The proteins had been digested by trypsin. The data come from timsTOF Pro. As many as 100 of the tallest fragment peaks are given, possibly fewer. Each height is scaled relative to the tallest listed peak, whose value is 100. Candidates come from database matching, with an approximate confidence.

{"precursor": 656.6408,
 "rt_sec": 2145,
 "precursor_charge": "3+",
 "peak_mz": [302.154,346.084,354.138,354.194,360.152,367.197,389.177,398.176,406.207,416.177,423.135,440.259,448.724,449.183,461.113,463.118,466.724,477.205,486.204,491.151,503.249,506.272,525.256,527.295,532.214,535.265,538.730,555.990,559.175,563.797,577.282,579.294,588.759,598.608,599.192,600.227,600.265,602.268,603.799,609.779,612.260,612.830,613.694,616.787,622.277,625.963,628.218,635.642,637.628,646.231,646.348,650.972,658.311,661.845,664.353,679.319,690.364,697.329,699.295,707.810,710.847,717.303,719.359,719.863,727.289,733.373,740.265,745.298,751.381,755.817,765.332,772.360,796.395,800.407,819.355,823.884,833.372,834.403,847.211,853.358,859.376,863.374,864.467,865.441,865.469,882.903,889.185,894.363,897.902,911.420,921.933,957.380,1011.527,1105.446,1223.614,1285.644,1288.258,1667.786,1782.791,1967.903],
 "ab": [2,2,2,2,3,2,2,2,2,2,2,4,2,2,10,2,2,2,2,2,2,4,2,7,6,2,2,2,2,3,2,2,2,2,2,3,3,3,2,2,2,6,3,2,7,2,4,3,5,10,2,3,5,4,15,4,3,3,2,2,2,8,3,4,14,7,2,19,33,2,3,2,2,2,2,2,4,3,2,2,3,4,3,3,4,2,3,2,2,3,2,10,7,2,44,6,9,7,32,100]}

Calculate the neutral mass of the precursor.
From (m/z − 1.00728) × 3 we get 1966.901 Da.

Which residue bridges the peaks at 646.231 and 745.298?
That is a gap of 99.067, so it matches valine (V) (residue mass 99.068).

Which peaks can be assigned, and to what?
440.26 -> y4; 527.30 -> y5 +S; 664.35 -> y6 +H; 751.38 -> y7 +S; 864.47 -> y8 +L; 1011.53 -> y9 +F; 506.27 -> y9^2+; 1223.61 -> y11 +PD; 661.85 -> y12^2+ +V; 719.36 -> y13^2+ +D; 1782.79 -> y16 +DDD; 416.18 -> b4; 646.23 -> b6 +DD; 745.30 -> b7 +V; 957.38 -> b9 +PD; 646.35 -> y6-H2O; 733.37 -> y7-H2O; 603.80 -> y11-NH3^2+; 710.85 -> y13-NH3^2+; 882.90 -> y16-H2O^2+; 628.22 -> b6-H2O; 727.29 -> b7-H2O; 600.27 -> b11-H2O^2+; 755.82 -> b14-H2O^2+; 853.36 -> b16-NH3^2+; 717.30 -> a7; 650.97 -> precursor-NH3^3+; 1967.90 -> precursor; 360.15 -> int(PDF); 461.11 -> int(DDDD); 697.33 -> int(PDFLSH); 719.86 -> y13^2+ M+1

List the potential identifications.
GKDDDDVPDFLSHSHGVK (99%)

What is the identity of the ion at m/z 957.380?
For m/z 957.380, the assignment is b9: the first 9 residues (GKDDDDVPD), charge 1+.